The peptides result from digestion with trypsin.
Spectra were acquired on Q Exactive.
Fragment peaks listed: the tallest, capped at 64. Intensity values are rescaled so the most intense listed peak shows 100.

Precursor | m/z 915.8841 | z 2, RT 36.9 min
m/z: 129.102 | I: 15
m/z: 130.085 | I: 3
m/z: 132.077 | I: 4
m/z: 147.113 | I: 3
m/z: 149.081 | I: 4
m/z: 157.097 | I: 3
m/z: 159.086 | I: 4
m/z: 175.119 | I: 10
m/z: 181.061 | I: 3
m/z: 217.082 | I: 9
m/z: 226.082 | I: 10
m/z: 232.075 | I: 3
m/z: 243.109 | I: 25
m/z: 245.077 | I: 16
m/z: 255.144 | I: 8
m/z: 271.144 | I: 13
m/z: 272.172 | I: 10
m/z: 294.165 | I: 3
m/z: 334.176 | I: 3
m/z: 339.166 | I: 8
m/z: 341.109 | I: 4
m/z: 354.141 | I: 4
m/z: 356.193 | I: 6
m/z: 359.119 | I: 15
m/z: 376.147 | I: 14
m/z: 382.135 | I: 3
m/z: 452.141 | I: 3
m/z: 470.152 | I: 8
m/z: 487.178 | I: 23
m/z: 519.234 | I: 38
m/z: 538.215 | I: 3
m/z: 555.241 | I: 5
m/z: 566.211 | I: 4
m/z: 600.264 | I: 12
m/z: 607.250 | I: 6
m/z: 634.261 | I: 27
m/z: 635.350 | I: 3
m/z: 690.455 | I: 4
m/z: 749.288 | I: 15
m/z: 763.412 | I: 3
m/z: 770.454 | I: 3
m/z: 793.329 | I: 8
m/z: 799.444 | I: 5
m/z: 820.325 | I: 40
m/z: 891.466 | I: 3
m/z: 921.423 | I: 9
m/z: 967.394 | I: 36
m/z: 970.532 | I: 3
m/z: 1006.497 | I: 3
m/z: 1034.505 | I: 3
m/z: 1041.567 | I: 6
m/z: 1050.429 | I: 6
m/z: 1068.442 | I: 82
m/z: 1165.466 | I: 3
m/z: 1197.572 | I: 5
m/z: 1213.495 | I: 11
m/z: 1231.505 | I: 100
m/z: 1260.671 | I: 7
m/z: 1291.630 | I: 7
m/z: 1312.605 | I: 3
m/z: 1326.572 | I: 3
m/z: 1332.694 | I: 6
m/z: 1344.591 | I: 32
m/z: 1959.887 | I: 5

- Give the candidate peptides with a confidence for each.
  DENQLYTFADDSC[Carbamidomethyl]PR
Probability: 0.99

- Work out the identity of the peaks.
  {"y1+": 175.119, "a2+": 217.082, "int NQ": 243.109, "b2+": 245.077, "y2-NH3+": 255.144, "y2+": 272.172, "b3-H2O+": 341.109, "int NQL": 356.193, "b3+": 359.119, "b4-NH3+": 470.152, "b4+": 487.178, "y4+": 519.234, "b5+": 600.264, "y10-H2O++": 607.250, "y5+": 634.261, "y6+": 749.288, "y7+": 820.325, "y8+": 967.394, "y9-H2O+": 1050.429, "y9+": 1068.442, "y10-H2O+": 1213.495, "y10+": 1231.505, "y11-H2O+": 1326.572, "y11+": 1344.591}

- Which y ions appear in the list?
  y1, y2, y4, y5, y6, y7, y8, y9, y10 and y11.

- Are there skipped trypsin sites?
  There are none.